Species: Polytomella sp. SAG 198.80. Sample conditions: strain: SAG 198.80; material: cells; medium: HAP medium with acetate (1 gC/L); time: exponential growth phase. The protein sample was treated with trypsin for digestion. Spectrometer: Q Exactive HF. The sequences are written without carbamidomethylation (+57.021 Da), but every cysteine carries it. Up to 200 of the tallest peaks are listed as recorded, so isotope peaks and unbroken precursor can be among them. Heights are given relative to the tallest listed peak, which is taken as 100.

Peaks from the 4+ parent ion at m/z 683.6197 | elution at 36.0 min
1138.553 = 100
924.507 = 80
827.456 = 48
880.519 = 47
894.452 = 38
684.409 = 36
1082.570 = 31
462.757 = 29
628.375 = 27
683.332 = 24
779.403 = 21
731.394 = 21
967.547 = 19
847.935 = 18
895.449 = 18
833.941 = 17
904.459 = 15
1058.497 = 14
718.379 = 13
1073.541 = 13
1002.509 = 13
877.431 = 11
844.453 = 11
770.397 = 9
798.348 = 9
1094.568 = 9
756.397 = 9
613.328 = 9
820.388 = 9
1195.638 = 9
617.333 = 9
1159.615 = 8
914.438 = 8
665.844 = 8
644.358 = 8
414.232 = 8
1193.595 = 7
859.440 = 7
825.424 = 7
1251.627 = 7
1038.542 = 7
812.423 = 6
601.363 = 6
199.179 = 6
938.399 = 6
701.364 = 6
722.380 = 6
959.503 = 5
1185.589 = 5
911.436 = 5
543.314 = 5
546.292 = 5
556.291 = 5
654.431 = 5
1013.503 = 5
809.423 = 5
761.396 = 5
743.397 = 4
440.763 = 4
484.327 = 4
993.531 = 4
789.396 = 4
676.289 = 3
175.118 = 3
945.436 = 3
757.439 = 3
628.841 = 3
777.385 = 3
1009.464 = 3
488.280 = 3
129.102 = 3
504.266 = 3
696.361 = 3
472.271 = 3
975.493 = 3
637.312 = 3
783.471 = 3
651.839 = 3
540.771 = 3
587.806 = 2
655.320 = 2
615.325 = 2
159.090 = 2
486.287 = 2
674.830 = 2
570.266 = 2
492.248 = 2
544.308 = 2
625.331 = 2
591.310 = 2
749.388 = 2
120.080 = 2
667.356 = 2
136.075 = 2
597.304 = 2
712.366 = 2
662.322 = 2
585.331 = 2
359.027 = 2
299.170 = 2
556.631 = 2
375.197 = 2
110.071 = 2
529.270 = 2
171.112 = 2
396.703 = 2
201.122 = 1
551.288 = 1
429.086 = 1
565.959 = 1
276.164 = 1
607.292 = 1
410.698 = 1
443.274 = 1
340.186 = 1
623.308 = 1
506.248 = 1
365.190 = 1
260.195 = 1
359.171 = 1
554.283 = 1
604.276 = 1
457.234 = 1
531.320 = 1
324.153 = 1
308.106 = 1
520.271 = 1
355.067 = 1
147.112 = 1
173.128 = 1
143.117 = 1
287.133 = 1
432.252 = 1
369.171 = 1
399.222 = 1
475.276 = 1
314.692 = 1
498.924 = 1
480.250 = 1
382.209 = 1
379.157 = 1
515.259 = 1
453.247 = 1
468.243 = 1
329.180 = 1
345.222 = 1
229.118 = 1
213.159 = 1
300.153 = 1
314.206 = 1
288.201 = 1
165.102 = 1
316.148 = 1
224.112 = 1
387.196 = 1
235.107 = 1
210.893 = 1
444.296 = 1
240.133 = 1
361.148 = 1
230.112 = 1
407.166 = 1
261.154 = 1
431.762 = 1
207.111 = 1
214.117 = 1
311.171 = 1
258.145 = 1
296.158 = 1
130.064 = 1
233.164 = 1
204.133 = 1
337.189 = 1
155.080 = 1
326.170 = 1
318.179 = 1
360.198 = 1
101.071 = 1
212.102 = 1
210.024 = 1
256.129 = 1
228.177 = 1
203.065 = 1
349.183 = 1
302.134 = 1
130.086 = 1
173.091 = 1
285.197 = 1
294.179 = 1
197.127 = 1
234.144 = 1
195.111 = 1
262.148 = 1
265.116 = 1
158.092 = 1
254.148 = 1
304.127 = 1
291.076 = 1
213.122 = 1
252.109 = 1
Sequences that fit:
1. GVGPEKDHIFLHLNHLPPELLAER [0.99]
Mods: none; Formula: C125H195N35O34; Theoretical neutral mass: 2730.4606 Da; Mass error: -4.0 ppm; Explained intensity: 27%; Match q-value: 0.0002; Source protein: Succinate dehydrogenase [ubiquinone] flavoprotein subunit, mitochondrial (PPAR00522_LOCUS1263, A0A7S0UQ10); Precursor neutral mass: 2730.450 Da
Peak annotations:
mz,ion
924.507,y8
827.456,y7
1082.570,y18++
462.757,y8++
779.403,b14++
847.935,b15++
770.397,b14-H2O++
820.388,b8
665.844,b12++
414.232,y7++
601.363,y5
722.380,b13++
175.118,y1
488.280,y4
129.102,a2
540.771,b10++
120.080,immonium F
375.197,y3
110.071,immonium H
410.698,b8++
340.186,internal PEL
365.190,internal HLN
324.153,internal PPE
287.133,y2-NH3
214.117,b3
311.171,b4
158.092,y1-NH3
254.148,internal VGP